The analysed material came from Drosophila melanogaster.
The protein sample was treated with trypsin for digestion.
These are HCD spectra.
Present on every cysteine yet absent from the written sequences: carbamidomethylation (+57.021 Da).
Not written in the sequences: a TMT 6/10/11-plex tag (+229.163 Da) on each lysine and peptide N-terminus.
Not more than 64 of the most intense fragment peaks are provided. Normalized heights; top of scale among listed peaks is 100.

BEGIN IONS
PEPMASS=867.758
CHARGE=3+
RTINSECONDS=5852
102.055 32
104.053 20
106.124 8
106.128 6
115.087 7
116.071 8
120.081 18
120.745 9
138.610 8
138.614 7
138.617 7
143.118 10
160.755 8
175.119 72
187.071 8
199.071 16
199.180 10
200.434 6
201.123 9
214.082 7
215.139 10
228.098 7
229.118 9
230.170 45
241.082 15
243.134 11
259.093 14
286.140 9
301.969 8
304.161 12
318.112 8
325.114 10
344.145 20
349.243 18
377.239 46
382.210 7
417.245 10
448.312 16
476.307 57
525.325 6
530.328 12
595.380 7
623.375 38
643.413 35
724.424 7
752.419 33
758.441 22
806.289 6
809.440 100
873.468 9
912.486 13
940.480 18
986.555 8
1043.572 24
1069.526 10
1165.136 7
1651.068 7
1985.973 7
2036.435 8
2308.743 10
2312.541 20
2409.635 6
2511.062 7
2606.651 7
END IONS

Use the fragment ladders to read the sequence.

Charge 3+ and m/z 867.758 put the neutral mass of the precursor at 2600.252 Da.

y ladder from the C-terminus, baseline water + proton = 19.018:
y1 175.119: +156.101 = R
y2 304.161: +129.042 = E
y3 417.245: +113.084 = L/I
y4 530.328: +113.083 = L/I
y5 643.413: +113.085 = L/I
y6 758.441: +115.028 = D
y7 873.468: +115.027 = D
y8 986.555: +113.087 = L/I
y9 1043.572: +57.017 = G
Going from the last y ion to the whole peptide (MH+): 1557.69 = a gap, not read here

b-ion ladder, read starting at the N-terminus, from a single proton (1.007):
b1 377.239: +376.232 = F with the terminal +229.16
b2 476.307: +99.068 = V
b3 623.375: +147.068 = F
b4 752.419: +129.044 = E
b5 809.440: +57.021 = G
b6 940.480: +131.040 = M
b7 1069.526: +129.046 = E

From b 1069.526, y 1043.572 and the neutral mass: 489.17 = a gap, not read here

Sequence with mass gaps: FVFEGME[489.17]GLDDLLLER. I and L are not distinguished.

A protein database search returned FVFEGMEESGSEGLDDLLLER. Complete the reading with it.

The gap of 489.17 is ESGSE, calculated 489.171.
The peptide's calculated mass is 2600.252 Da.

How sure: secure, 99%
Peak annotations:
102.055	immonium E
104.053	immonium M
120.081	immonium F
175.119	y1
187.071	internal EG
201.123	internal LD-28
215.139	internal LE-28
229.118	internal LD
230.170	intact tag
241.082	internal EE-18
243.134	internal LE
259.093	internal EE
286.140	internal GLD
304.161	y2
318.112	internal EGM
344.145	internal LDD
349.243	a1
377.239	b1
417.245	y3
448.312	a2
476.307	b2
530.328	y4
595.380	a3
623.375	b3
643.413	y5
724.424	a4
752.419	b4
758.441	y6
809.440	b5
873.468	y7
912.486	a6
940.480	b6
986.555	y8
1043.572	y9
1069.526	b7